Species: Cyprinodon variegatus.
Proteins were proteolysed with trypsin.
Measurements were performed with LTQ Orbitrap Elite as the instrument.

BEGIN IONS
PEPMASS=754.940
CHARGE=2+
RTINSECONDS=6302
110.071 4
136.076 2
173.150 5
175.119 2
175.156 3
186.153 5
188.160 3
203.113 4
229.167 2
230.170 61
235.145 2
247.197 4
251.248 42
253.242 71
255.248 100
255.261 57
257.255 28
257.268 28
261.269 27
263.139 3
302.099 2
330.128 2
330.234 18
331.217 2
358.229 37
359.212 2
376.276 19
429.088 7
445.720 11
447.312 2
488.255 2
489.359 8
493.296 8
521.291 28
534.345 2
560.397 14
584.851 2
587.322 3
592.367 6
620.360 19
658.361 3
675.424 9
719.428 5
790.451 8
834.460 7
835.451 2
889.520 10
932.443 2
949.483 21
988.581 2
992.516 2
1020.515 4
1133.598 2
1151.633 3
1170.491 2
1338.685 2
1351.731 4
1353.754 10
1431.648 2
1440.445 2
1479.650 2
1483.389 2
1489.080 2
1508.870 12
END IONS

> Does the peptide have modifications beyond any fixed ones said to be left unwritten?
Yes, this peptide carries a TMT 6/10/11-plex tag on the N-terminus and a TMT 6/10/11-plex tag on K9.

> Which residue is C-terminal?
Lysine, written K.

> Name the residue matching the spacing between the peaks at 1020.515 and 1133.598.
With a residue mass of 113.084, leucine or isoleucine (L/I) matches the gap of 113.083.

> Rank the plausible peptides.
[TMT6plex]-QYVVDDALK[TMT6plex] (99%)

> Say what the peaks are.
- cleaved tag, 230.170
- b1, 358.229
- b2, 521.291
- b6, 949.483
- b3, 620.360
- y1, 376.276
- a1, 330.234
- y3, 560.397
- prec, 1508.870
- y6, 889.520
- y4, 675.424
- a2, 493.296
- y2, 489.359
- y5, 790.451
- b5, 834.460
- a3, 592.367
- b4, 719.428
- b7, 1020.515
- y7, 988.581
- VDD internal, 330.128
- imm Y, 136.076
- DDA internal, 302.099
- b8, 1133.598